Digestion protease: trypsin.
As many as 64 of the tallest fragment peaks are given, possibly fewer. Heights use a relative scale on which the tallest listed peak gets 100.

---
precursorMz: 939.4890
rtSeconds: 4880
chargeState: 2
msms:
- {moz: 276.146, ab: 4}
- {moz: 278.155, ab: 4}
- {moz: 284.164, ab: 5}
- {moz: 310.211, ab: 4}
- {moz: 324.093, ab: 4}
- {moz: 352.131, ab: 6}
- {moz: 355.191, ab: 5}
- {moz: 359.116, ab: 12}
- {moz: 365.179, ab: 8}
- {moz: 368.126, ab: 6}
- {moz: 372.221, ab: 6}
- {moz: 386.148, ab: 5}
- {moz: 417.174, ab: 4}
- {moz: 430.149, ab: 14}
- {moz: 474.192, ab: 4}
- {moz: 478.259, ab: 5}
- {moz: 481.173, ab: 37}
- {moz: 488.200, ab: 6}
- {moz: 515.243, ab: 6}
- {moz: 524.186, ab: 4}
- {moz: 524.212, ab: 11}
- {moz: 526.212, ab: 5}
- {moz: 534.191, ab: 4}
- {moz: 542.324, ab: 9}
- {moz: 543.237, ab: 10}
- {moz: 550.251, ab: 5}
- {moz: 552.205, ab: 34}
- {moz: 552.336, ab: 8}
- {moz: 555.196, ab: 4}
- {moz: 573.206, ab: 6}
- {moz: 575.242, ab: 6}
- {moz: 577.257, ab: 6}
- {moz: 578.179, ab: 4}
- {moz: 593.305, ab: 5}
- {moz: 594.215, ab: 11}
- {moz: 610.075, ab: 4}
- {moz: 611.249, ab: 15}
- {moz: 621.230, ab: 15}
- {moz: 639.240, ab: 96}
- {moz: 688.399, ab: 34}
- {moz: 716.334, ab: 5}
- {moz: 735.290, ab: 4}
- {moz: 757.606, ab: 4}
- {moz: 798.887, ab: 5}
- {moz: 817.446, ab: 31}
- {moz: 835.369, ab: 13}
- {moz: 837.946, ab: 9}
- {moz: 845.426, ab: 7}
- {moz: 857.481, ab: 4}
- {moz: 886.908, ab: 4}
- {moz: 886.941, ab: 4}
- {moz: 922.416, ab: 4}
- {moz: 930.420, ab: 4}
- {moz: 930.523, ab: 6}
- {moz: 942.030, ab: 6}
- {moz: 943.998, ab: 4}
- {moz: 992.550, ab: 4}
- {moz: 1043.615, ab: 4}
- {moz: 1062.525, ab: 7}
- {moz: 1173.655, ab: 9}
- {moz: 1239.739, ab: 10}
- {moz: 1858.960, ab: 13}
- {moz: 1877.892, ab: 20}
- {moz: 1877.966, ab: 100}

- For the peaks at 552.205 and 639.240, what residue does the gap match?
  Gap of 87.035 observed, consistent with residue mass 87.032 for serine (S).

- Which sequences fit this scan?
  GFM[+15.9949]EASPVLLEPIISMK
Confidence: 99%

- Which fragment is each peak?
  278.155 is y2; 365.179 is y3; 688.399 is y6; 817.446 is y7; 930.523 is y8; 1043.615 is y9; 1239.739 is y11; 352.131 is b3; 481.173 is b4; 552.205 is b5; 639.240 is b6; 835.369 is b8; 417.174 is b4-CH4SO; 534.191 is b5-H2O; 575.242 is b6-CH4SO; 621.230 is b6-H2O; 930.420 is b9-H2O; 524.212 is a5; 611.249 is a6; 1877.966 is precursor; 310.211 is internal PVL; 552.336 is internal PVLLE

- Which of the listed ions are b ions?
  b3, b4, b5, b6 and b8.

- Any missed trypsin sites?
  Count: 0.

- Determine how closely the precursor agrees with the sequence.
  The expected m/z is 939.4912, making the error -2.3 ppm.

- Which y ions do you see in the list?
  y2, y3, y6, y7, y8, y9 and y11.